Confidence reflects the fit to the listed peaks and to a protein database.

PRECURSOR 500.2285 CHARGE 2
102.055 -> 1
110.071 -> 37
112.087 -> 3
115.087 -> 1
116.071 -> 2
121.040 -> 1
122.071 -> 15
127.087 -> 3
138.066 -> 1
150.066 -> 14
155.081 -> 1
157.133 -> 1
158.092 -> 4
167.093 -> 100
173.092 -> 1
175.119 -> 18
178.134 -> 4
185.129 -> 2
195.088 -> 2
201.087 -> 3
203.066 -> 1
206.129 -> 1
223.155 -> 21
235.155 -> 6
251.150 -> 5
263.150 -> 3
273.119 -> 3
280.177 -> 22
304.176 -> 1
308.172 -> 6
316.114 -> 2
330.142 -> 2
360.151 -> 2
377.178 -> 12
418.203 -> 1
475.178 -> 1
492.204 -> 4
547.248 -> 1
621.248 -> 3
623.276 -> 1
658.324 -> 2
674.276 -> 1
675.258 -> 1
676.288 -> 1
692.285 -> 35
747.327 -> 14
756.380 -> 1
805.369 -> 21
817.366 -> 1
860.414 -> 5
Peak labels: 175.119 (y1 +R), 377.178 (y3 +SD), 492.204 (y4 +D), 621.248 (y5 +E), 692.285 (y6 +A), 805.369 (y7 +I), 195.088 (b1 +[Carbamidomethyl]-H), 308.172 (b2 +I), 623.276 (b5 +AED), 158.092 (y1-NH3), 273.119 (y2-NH3), 360.151 (y3-NH3), 475.178 (y4-NH3), 674.276 (y6-H2O), 675.258 (y6-NH3), 167.093 (a1), 280.177 (a2), 157.133 (int IA-CO), 173.092 (int AE-CO), 185.129 (int IA), 201.087 (int AE), 203.066 (int DS), 316.114 (int AED), 102.055 (imm. E), 110.071 (imm. H), 112.087 (imm. R-NH3)
ID: [Carbamidomethyl]-HIAEDSDR (prob. 0.60) or H[Carbamidomethyl]IAEDSDR (prob. 0.30)
Precursor neutral mass: 998.442 Da

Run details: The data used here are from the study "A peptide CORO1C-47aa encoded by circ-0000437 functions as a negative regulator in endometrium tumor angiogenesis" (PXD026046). The sample analysed here came from Homo sapiens. Sample conditions: strain: Ishikawa; material: cells; treatment: anti-HA immunoprecipitation. The protein sample was treated with trypsin for digestion. Fragmentation by HCD; spectra measured on LTQ Orbitrap Elite.